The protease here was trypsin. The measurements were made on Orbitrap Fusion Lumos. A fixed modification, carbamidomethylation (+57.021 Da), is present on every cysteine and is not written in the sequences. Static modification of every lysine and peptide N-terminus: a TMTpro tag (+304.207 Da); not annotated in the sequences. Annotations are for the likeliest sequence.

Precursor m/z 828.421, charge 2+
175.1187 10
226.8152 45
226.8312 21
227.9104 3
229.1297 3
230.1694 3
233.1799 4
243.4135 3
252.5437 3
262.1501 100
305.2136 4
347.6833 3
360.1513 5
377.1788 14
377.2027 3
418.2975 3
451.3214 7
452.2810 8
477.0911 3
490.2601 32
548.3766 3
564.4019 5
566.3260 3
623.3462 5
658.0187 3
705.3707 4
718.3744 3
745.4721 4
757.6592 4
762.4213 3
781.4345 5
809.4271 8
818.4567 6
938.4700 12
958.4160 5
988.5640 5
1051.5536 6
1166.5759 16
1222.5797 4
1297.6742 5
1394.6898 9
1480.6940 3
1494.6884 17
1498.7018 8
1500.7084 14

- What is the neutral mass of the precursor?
  That works out to 1654.827 Da: (m/z − 1.00728) × 2.

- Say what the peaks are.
  y(1) +R 175.1187 | y(2) +S 262.1501 | y(3) +N(+0.98) 377.1788 | y(4) +I 490.2601 | y(6) +LD 718.3744 | b(1) +F 452.2810 | b(2) +N 566.3260 | b(3) +G 623.3462 | b(4) +W 809.4271 | b(5) +E 938.4700 | b(6) +L 1051.5536 | b(7) +D 1166.5759 | b(9) +IN(+0.98) 1394.6898 | y(3)-NH3 360.1513 | a(4) 781.4345 | cleaved tag 305.2136

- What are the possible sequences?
  FNGWELDIN(+0.98)SR
Certainty: very strong

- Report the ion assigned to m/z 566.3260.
  The peak at m/z 566.3260 is b(2): the first 2 residues (FN), charge 1+.

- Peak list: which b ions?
  b1, b2, b3, b4, b5, b6, b7 and b9.

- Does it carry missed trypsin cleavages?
  No.